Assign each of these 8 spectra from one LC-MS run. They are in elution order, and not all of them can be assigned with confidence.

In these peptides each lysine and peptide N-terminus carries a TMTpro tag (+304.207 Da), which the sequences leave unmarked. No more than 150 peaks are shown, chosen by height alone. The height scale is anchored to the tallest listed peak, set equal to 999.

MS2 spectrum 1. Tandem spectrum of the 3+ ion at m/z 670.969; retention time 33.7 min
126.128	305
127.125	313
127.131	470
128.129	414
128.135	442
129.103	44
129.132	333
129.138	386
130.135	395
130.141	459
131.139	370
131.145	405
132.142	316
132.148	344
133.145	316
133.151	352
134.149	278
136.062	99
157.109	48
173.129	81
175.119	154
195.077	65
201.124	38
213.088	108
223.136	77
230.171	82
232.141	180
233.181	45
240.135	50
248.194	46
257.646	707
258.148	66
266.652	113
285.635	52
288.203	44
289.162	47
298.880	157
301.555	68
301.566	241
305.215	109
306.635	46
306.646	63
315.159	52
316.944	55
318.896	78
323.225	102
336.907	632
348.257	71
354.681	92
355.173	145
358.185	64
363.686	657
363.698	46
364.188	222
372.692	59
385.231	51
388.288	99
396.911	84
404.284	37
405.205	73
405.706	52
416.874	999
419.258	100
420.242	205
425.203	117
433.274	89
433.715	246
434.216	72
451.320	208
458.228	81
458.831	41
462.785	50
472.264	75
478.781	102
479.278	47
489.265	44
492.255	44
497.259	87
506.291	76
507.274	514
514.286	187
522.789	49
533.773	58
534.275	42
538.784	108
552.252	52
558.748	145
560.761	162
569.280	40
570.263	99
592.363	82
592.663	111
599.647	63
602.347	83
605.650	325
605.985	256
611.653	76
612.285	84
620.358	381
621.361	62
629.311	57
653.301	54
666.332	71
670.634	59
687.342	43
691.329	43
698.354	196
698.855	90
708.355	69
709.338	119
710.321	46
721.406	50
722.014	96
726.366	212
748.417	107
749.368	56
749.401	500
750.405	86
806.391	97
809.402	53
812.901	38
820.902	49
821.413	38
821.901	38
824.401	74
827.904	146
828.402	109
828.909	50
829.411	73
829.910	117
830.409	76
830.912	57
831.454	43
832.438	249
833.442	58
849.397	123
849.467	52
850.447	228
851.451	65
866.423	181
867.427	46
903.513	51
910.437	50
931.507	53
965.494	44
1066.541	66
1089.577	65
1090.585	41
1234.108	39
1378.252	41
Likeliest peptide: N(deam)SLET(ph)VGT(ph)PDSGRGR (0.65)
Fragment annotation: 175.119 y1, 232.141 y2, 223.136 y4^2, 266.652 y5^2, 372.692 y7^2, 420.242 b1, 507.274 b2, 620.358 b3, 749.401 b4, 157.109 y1-H2O, 514.286 y5-H2O, 257.646 y5-H2O^2, 629.311 y6-H2O, 315.159 y6-H2O^2, 726.366 y7-H2O, 363.686 y7-H2O^2, 492.255 y10-H3PO4^2, 489.265 b2-H2O, 602.347 b3-H2O, 832.438 b5-H3PO4, 931.507 b6-H3PO4, 592.363 a3, 721.406 a4, 358.185 internal SGRG, 570.263 internal PDSGRG, 305.215 tag ion, 126.128 reporter ion, 127.125 reporter ion, 127.131 reporter ion, 128.129 reporter ion, 128.135 reporter ion, 129.132 reporter ion, 129.138 reporter ion, 130.135 reporter ion, 130.141 reporter ion, 131.139 reporter ion, 131.145 reporter ion, 132.142 reporter ion, 132.148 reporter ion, 133.145 reporter ion, 133.151 reporter ion, 134.149 reporter ion, 258.148 y5-H2O^2+i, 364.188 y7-H2O^2+i, 621.361 b3+i, 750.405 b4+i, 833.442 b5-H3PO4+i

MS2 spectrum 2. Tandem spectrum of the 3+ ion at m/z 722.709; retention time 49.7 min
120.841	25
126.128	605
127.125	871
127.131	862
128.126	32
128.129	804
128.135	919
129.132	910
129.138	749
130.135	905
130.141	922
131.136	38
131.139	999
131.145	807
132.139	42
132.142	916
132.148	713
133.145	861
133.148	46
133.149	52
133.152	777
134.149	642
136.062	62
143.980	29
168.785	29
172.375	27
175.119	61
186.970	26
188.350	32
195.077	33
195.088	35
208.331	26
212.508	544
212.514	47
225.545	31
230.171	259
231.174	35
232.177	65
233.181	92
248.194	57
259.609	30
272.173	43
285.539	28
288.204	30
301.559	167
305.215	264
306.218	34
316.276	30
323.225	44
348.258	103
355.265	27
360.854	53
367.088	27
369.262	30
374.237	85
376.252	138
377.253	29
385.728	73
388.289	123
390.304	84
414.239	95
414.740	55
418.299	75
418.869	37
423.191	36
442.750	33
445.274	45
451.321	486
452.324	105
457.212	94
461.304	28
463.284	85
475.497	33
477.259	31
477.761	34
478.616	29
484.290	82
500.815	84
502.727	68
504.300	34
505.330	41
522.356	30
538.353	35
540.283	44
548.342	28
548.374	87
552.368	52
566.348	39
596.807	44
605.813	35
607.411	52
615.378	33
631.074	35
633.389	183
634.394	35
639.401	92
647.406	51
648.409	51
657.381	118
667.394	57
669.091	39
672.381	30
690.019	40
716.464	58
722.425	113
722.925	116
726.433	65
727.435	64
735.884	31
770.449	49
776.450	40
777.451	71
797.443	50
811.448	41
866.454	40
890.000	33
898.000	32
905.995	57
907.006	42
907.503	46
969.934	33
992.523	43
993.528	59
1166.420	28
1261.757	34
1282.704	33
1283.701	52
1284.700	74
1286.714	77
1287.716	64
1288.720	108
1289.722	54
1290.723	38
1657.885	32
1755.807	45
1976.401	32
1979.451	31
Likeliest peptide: ISQHGGS(ph)STSLSSTK selected as M+1 (0.75); alternatively ISQHGGSSTS(ph)LSSTK selected as M+1 (0.10); alternatively ISQHGGSS(ph)TSLSSTK selected as M+1 (0.05); alternatively ISQHGGSST(ph)SLSSTK selected as M+1 (0.05)
The fragments leave the site open.
Source protein: Serine/threonine-protein kinase DCLK1 (Dclk1, Q9JLM8); Protein positions: 346-360
Fragment annotation for the leading candidate: 451.321 y1, 552.368 y2, 639.401 y3, 726.433 y4, 418.299 b1, 505.330 b2, 633.389 b3, 770.449 b4, 385.728 b4^2, 414.239 b5^2, 442.750 b6^2, 615.378 b3-H2O, 477.259 b7-H3PO4^2, 390.304 a1, 305.215 tag ion, 126.128 reporter ion, 127.125 reporter ion, 127.131 reporter ion, 128.126 reporter ion, 128.129 reporter ion, 128.135 reporter ion, 129.132 reporter ion, 129.138 reporter ion, 130.135 reporter ion, 130.141 reporter ion, 131.136 reporter ion, 131.139 reporter ion, 131.145 reporter ion, 132.139 reporter ion, 132.142 reporter ion, 132.148 reporter ion, 133.145 reporter ion, 133.148 reporter ion, 133.149 reporter ion, 133.152 reporter ion, 134.149 reporter ion, 306.218 tag ion+i, 414.740 b5^2+i, 452.324 y1+i, 477.761 b7-H3PO4^2+i, 634.394 b3+i, 727.435 y4+i

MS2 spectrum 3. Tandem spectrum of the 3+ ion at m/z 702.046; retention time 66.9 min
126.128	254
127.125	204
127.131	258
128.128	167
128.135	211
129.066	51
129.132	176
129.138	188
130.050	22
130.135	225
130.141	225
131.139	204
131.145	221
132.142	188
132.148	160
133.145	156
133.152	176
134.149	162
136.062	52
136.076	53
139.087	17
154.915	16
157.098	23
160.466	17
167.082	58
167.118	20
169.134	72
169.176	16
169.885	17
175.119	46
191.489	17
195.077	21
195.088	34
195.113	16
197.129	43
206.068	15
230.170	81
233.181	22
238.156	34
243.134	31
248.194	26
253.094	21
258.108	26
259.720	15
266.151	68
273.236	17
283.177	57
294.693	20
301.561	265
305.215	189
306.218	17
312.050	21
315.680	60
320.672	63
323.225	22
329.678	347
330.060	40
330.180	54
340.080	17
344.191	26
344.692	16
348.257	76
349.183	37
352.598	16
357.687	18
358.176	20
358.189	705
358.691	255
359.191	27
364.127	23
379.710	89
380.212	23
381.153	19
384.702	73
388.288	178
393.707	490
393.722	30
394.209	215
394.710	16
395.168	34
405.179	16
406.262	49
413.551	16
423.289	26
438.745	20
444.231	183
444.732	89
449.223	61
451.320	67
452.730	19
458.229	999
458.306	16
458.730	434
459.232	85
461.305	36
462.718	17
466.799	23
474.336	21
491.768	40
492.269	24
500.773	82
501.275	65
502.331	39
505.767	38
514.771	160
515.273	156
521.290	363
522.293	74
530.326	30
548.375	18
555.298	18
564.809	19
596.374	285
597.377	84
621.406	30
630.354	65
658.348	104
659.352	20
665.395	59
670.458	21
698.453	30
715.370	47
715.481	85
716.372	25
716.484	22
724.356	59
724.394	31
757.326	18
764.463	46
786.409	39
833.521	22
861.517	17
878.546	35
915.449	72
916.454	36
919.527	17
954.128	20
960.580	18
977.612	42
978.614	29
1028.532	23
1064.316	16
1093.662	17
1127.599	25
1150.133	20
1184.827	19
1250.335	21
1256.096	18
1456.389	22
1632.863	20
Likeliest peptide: TDHGAEIVYKS(ph)PV (0.80)
Fragment annotation: 406.262 b1, 521.290 b2, 658.348 b3, 329.678 b3^2, 715.370 b4, 358.189 b4^2, 786.409 b5, 393.707 b5^2, 915.449 b6, 458.229 b6^2, 1028.532 b7, 514.771 b7^2, 1127.599 b8, 197.129 y2-H2O, 364.127 y3-H2O, 320.672 b3-H2O^2, 349.183 b4-H2O^2, 384.702 b5-H2O^2, 449.223 b6-H2O^2, 505.767 b7-H2O^2, 555.298 b8-H2O^2, 630.354 a3, 129.066 internal GA, 195.088 internal HG, 243.134 internal EI, 253.094 internal DH, 258.108 internal GAE, 381.153 internal DHGA, 395.168 internal HGAE, 596.374 internal YK, 136.076 Imm-Y, 305.215 tag ion, 126.128 reporter ion, 127.125 reporter ion, 127.131 reporter ion, 128.128 reporter ion, 128.135 reporter ion, 129.132 reporter ion, 129.138 reporter ion, 130.135 reporter ion, 130.141 reporter ion, 131.139 reporter ion, 131.145 reporter ion, 132.142 reporter ion, 132.148 reporter ion, 133.145 reporter ion, 133.152 reporter ion, 134.149 reporter ion, 306.218 tag ion+i, 330.180 b3^2+i, 358.691 b4^2+i, 359.191 b4^2+2i, 394.209 b5^2+i, 394.710 b5^2+2i, 458.730 b6^2+i, 459.232 b6^2+2i, 515.273 b7^2+i, 522.293 b2+i, 597.377 internal YK+i, 659.352 b3+i, 716.372 b4+i, 916.454 b6+i

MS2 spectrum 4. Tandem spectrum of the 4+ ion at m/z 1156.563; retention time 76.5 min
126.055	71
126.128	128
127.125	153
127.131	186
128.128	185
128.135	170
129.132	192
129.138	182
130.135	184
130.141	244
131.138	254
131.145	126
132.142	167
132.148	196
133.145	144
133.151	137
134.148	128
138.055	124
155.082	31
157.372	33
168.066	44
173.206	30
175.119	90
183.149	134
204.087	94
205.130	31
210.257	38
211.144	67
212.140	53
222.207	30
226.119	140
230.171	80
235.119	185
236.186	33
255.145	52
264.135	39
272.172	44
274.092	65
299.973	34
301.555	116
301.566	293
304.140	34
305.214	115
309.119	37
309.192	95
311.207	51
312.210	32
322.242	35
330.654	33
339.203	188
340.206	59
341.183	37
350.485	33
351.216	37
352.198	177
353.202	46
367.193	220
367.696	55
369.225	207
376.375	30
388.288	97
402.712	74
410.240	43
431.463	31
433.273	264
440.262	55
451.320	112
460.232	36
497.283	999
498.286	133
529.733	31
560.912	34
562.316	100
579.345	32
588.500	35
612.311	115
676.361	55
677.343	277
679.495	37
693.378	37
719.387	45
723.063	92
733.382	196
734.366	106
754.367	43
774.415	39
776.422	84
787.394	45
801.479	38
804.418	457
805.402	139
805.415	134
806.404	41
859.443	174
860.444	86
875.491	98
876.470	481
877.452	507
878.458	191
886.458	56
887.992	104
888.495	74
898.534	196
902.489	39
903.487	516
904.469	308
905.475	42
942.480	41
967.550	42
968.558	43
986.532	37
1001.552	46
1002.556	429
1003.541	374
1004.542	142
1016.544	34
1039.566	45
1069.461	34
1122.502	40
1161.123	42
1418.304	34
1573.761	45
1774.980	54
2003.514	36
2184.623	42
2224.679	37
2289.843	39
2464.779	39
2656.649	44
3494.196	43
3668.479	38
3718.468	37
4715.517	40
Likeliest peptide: QENGAVVPLQAGDGEEGPAPQPHS(ph)PPS(ph)TKTPPAN(deam)GAPPR selected as M+1 (0.90)
Modifications: phosphorylation on S24, phosphorylation on S27 and deamidation on N34; Calculated monoisotopic mass: 4621.2137 Da; Source protein: Proline-rich transmembrane protein 2 (Prrt2, E9PUL5); Protein positions: 185-223
Fragment annotation: 175.119 y1, 272.172 y2, 369.225 y3, 440.262 y4, 497.283 y5, 612.311 y6, 877.452 y9, 433.273 b1, 562.316 b2, 676.361 b3, 733.382 b4, 804.418 b5, 903.487 b6, 1002.556 b7, 255.145 y2-NH3, 351.216 y3-H2O, 352.198 y3-NH3, 1774.980 y15-H3PO4, 887.992 y15-H3PO4^2, 787.394 b5-NH3, 886.458 b6-NH3, 776.422 a5, 875.491 a6, 155.082 internal GP, 183.149 internal PL-CO, 211.144 internal PL, 226.119 internal PQ, 235.119 internal PH, 339.203 internal PLQ, 410.240 internal PLQA, 460.232 internal PQPH, 305.214 tag ion, 126.128 reporter ion, 127.125 reporter ion, 127.131 reporter ion, 128.128 reporter ion, 128.135 reporter ion, 129.132 reporter ion, 129.138 reporter ion, 130.135 reporter ion, 130.141 reporter ion, 131.138 reporter ion, 131.145 reporter ion, 132.142 reporter ion, 132.148 reporter ion, 133.145 reporter ion, 133.151 reporter ion, 134.148 reporter ion, 340.206 internal PLQ+i, 353.202 y3-NH3+i, 498.286 y5+i, 805.415 b5+i, 878.458 y9+i, 888.495 y15-H3PO4^2+i

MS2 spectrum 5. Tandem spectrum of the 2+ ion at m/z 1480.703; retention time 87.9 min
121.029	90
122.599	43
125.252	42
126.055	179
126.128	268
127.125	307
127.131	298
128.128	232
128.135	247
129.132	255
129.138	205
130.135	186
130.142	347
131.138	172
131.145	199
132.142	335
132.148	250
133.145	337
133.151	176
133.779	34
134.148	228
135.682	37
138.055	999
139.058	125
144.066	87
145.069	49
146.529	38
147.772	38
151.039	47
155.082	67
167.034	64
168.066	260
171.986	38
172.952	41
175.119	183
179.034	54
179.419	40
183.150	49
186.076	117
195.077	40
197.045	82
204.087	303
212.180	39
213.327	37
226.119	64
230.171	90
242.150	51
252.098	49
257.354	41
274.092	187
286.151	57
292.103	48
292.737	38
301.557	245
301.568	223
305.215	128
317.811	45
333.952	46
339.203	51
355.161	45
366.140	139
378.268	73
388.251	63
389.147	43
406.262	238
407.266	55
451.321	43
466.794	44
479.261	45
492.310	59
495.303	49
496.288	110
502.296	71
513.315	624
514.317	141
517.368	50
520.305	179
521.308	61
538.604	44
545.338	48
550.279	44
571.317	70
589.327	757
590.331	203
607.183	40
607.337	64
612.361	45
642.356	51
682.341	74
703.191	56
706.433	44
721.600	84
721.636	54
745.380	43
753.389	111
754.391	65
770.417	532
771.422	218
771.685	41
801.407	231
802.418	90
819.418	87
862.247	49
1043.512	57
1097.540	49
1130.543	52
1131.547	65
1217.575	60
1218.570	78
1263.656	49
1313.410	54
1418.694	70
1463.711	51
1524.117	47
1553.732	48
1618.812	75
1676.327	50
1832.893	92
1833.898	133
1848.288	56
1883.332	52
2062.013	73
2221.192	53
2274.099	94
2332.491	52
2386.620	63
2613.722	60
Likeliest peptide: TNS(ph)PDLDSQSLSLSSGTDQEPLQR selected as M+1 (0.70); alternatively TNSPDLDS(ph)QSLSLSSGTDQEPLQR selected as M+1 (0.15); alternatively TNSPDLDSQS(ph)LSLSSGTDQEPLQR selected as M+1 (0.05)
The fragments leave the site open.
Source protein: Actin-binding LIM protein 2 (Ablim2, Q8BL65); Protein positions: 475-498
Fragment annotation for the leading candidate: 175.119 y1, 513.315 y4, 642.356 y5, 770.417 y6, 1043.512 y9, 1130.543 y10, 1217.575 y11, 1832.893 y17, 406.262 b1, 520.305 b2, 286.151 y2-NH3, 495.303 y4-H2O, 496.288 y4-NH3, 753.389 y6-NH3, 502.296 b2-H2O, 589.327 b3-H3PO4, 801.407 b5-H3PO4, 378.268 a1, 492.310 a2, 339.203 internal PLQ, 355.161 internal QEP, 305.215 tag ion, 126.128 reporter ion, 127.125 reporter ion, 127.131 reporter ion, 128.128 reporter ion, 128.135 reporter ion, 129.132 reporter ion, 129.138 reporter ion, 130.135 reporter ion, 130.142 reporter ion, 131.138 reporter ion, 131.145 reporter ion, 132.142 reporter ion, 132.148 reporter ion, 133.145 reporter ion, 133.151 reporter ion, 134.148 reporter ion, 407.266 b1+i, 514.317 y4+i, 521.308 b2+i, 590.331 b3-H3PO4+i, 754.391 y6-NH3+i, 771.422 y6+i, 1131.547 y10+i, 1218.570 y11+i, 1833.898 y17+i

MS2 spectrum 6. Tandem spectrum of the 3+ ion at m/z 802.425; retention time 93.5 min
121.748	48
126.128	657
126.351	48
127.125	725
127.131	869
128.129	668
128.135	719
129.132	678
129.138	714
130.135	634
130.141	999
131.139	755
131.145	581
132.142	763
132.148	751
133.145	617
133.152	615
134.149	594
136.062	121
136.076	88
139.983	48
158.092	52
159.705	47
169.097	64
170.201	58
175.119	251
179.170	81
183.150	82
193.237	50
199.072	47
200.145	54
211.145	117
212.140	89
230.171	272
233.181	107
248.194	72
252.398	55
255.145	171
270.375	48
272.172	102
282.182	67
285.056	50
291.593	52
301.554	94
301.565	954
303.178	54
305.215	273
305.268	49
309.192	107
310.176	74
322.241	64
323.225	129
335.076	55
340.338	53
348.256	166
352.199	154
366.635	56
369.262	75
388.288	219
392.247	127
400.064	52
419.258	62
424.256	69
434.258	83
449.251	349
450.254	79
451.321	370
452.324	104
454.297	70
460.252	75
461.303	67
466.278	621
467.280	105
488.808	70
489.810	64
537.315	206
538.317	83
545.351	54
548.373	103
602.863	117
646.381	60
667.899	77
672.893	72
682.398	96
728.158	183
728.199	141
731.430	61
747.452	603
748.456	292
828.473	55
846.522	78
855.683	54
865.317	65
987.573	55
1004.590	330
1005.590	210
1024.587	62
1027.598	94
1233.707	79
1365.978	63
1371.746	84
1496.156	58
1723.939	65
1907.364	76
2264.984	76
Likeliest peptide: KTS(ph)S(ph)LDSAVPIAPPPR selected as M+1 (0.75); alternatively KT(ph)SS(ph)LDSAVPIAPPPR selected as M+1 (0.20)
The fragments leave the site open.
Source protein: E3 ubiquitin-protein ligase SH3RF1 (Sh3rf1, Q69ZI1); Protein positions: 802-817
Fragment annotation for the leading candidate: 175.119 y1, 272.172 y2, 466.278 y4, 537.315 y5, 747.452 y7, 846.522 y8, 1004.590 y10, 369.262 b1^2, 158.092 y1-NH3, 255.145 y2-NH3, 352.199 y3-NH3, 449.251 y4-NH3, 454.297 b3-H3PO4^2, 282.182 internal PIA, 305.215 tag ion, 126.128 reporter ion, 127.125 reporter ion, 127.131 reporter ion, 128.129 reporter ion, 128.135 reporter ion, 129.132 reporter ion, 129.138 reporter ion, 130.135 reporter ion, 130.141 reporter ion, 131.139 reporter ion, 131.145 reporter ion, 132.142 reporter ion, 132.148 reporter ion, 133.145 reporter ion, 133.152 reporter ion, 134.149 reporter ion, 450.254 y4-NH3+i, 467.280 y4+i, 538.317 y5+i, 748.456 y7+i, 1005.590 y10+i

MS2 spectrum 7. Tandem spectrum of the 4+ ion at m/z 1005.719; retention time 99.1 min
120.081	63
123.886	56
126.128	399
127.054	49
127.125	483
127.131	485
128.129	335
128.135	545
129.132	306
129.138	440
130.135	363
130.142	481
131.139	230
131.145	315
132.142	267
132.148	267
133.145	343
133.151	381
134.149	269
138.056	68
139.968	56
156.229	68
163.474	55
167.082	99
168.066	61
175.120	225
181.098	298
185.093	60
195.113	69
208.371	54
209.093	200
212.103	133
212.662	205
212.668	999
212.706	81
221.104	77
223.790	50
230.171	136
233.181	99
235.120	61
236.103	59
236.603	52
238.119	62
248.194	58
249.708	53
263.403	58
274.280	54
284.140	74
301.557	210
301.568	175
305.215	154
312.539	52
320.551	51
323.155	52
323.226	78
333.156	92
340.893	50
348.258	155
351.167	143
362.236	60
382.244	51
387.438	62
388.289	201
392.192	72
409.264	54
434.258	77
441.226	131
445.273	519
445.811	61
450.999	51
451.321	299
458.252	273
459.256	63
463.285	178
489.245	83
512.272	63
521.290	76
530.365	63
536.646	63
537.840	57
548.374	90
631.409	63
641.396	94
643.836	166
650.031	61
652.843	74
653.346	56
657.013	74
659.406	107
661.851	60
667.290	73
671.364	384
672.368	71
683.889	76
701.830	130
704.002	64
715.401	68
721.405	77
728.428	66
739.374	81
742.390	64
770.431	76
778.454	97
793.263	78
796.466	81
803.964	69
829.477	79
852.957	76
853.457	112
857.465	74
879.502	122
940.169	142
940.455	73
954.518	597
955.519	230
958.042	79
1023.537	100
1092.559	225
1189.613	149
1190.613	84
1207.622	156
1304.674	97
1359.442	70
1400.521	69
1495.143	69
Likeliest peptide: GTPVHT(ph)PKES(ph)PAGTPNPT(ph)PPSS(ph)PSVGGVPWR (0.50); alternatively GTPVHT(ph)PKES(ph)PAGT(ph)PNPTPPSS(ph)PSVGGVPWR (0.35); alternatively GTPVHT(ph)PKESPAGT(ph)PNPT(ph)PPSS(ph)PSVGGVPWR (0.05)
The fragments leave the site open.
Source protein: Serine/threonine-protein kinase BRSK2 (Brsk2, Q69Z98); Protein positions: 447-477
Fragment annotation for the leading candidate: 175.120 y1, 458.252 y3, 671.364 y6, 770.431 y7, 857.465 y8, 954.518 y9, 701.830 y13^2, 362.236 b1, 463.285 b2, 659.406 b4, 796.466 b5, 489.245 b6^2, 441.226 y3-NH3, 1023.537 y10-H3PO4, 512.272 y10-H3PO4^2, 1207.622 y12-H3PO4, 1304.674 y13-H3PO4, 652.843 y13-H3PO4^2, 445.273 b2-H2O, 641.396 b4-H2O, 778.454 b5-H2O, 879.502 b6-H3PO4, 852.957 b10-H3PO4^2, 631.409 a4, 305.215 tag ion, 126.128 reporter ion, 127.125 reporter ion, 127.131 reporter ion, 128.129 reporter ion, 128.135 reporter ion, 129.132 reporter ion, 129.138 reporter ion, 130.135 reporter ion, 130.142 reporter ion, 131.139 reporter ion, 131.145 reporter ion, 132.142 reporter ion, 132.148 reporter ion, 133.145 reporter ion, 133.151 reporter ion, 134.149 reporter ion, 459.256 y3+i, 653.346 y13-H3PO4^2+i, 672.368 y6+i, 853.457 b10-H3PO4^2+i, 955.519 y9+i

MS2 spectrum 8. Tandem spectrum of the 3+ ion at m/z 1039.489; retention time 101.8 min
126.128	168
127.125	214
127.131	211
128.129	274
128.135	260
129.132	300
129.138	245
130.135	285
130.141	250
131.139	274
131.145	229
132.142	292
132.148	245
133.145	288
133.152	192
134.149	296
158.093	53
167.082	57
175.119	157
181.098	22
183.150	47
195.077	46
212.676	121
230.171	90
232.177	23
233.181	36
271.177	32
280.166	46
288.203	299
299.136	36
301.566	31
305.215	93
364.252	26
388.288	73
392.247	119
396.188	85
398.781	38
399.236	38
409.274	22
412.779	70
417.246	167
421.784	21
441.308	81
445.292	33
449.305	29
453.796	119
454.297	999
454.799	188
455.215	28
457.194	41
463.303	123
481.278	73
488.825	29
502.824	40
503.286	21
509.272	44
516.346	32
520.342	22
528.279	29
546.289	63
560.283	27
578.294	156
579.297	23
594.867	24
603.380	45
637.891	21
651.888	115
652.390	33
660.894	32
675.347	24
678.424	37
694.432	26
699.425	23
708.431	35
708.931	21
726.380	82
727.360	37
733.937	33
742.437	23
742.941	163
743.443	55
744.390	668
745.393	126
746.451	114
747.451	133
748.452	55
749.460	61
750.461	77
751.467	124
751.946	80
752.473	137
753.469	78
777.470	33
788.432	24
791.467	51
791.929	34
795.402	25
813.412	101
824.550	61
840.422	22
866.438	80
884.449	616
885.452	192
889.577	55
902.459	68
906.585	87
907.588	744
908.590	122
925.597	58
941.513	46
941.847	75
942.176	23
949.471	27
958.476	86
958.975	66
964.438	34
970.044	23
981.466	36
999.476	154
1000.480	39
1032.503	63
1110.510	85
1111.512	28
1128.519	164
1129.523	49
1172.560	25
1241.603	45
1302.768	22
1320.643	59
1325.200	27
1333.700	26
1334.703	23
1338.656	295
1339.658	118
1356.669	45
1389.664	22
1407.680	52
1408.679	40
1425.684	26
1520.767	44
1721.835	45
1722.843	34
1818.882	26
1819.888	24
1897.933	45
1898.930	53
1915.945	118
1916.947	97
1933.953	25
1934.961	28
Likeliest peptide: SKT(ph)PPSNLS(ph)PIEDAS(ph)PTEELR (0.80); alternatively SKTPPS(ph)NLS(ph)PIEDAS(ph)PTEELR (0.20)
The fragments leave the site open.
Source protein: Protein bassoon (Bsn, O88737); Protein positions: 1100-1120
Fragment annotation for the leading candidate: 175.119 y1, 288.203 y2, 417.246 y3, 546.289 y4, 744.390 y6, 392.247 b1, 824.550 b2, 412.779 b2^2, 503.286 b3^2, 158.093 y1-NH3, 271.177 y2-NH3, 399.236 y3-H2O, 528.279 y4-H2O, 726.380 y6-H2O, 727.360 y6-NH3, 813.412 y7-H3PO4, 884.449 y8-H3PO4, 999.476 y9-H3PO4, 1128.519 y10-H3PO4, 1241.603 y11-H3PO4, 1338.656 y12-H3PO4, 907.588 b3-H3PO4, 454.297 b3-H3PO4^2, 502.824 b4-H3PO4^2, 594.867 b6-H3PO4^2, 1302.768 b7-H3PO4, 651.888 b7-H3PO4^2, 708.431 b8-H3PO4^2, 791.929 b9-H3PO4^2, 364.252 a1, 299.136 internal PSN, 396.188 internal PPSN, 455.215 internal PIED, 457.194 internal PTEE, 509.272 internal PPSNL, 305.215 tag ion, 126.128 reporter ion, 127.125 reporter ion, 127.131 reporter ion, 128.129 reporter ion, 128.135 reporter ion, 129.132 reporter ion, 129.138 reporter ion, 130.135 reporter ion, 130.141 reporter ion, 131.139 reporter ion, 131.145 reporter ion, 132.142 reporter ion, 132.148 reporter ion, 133.145 reporter ion, 133.152 reporter ion, 134.149 reporter ion, 454.799 b3-H3PO4^2+i, 652.390 b7-H3PO4^2+i, 708.931 b8-H3PO4^2+i, 745.393 y6+i, 885.452 y8-H3PO4+i, 908.590 b3-H3PO4+i, 1000.480 y9-H3PO4+i, 1129.523 y10-H3PO4+i, 1339.658 y12-H3PO4+i

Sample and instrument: The sample derives from Mus musculus. Sample details: material: brain. The protease here was trypsin. Fragmentation: HCD; instrument: Q Exactive HF.